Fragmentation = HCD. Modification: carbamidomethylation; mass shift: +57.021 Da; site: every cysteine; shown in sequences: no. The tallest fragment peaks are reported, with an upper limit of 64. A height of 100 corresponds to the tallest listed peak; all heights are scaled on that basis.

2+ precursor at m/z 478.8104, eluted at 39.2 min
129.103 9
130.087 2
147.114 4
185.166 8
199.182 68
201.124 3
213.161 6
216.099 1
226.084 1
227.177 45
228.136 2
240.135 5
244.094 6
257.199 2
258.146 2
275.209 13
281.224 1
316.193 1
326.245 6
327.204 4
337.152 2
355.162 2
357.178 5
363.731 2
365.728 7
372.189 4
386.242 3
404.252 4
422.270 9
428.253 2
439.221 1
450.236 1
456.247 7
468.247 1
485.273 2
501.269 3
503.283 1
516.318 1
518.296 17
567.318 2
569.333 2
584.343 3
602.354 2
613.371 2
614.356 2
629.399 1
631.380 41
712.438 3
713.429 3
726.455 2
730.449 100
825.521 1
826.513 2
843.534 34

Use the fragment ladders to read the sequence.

In neutral form, the 2+ precursor at m/z 478.8104 has a mass of 955.606 Da.

The y ladder begins at 19.018 (water plus a proton) and is read from the C-terminus:
y1 147.114: +128.096 = K
y2 275.209: +128.095 = K
y3 404.252: +129.043 = E
y4 518.296: +114.044 = N
y5 631.380: +113.084 = L/I
y6 730.449: +99.069 = V
y7 843.534: +113.085 = L/I
From the final y ion to the full peptide (MH+): 113.08 = L/I

For the b series, read from the N-terminus and start from a proton (1.007):
b2 227.177: +226.170 = maybe L/I + L/I
b3 326.245: +99.068 = V

The peptide that matches is ILVLNEKK, with a calculated mass of 955.607 Da. The masses do not tell L from I, so that choice is not read from the ladders.

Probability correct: 0.99
Annotated peaks:
* 147.114 = y_1
* 275.209 = y_2
* 404.252 = y_3
* 518.296 = y_4
* 631.380 = y_5
* 316.193 = y_5²⁺
* 730.449 = y_6
* 365.728 = y_6²⁺
* 843.534 = y_7
* 422.270 = y_7²⁺
* 227.177 = b_2
* 326.245 = b_3
* 129.103 = y_1-H2O
* 130.087 = y_1-NH3
* 257.199 = y_2-H2O
* 386.242 = y_3-H2O
* 501.269 = y_4-NH3
* 613.371 = y_5-H2O
* 614.356 = y_5-NH3
* 712.438 = y_6-H2O
* 713.429 = y_6-NH3
* 825.521 = y_7-H2O
* 826.513 = y_7-NH3
* 199.182 = a_2
* 185.166 = int LV-CO
* 213.161 = int LV
* 216.099 = int NE-CO
* 226.084 = int NE-H2O
* 228.136 = int LN
* 240.135 = int EK-H2O
* 244.094 = int NE
* 258.146 = int EK
* 327.204 = int VLN
* 357.178 = int LNE
* 372.189 = int NEK
* 456.247 = int VLNE
* 485.273 = int LNEK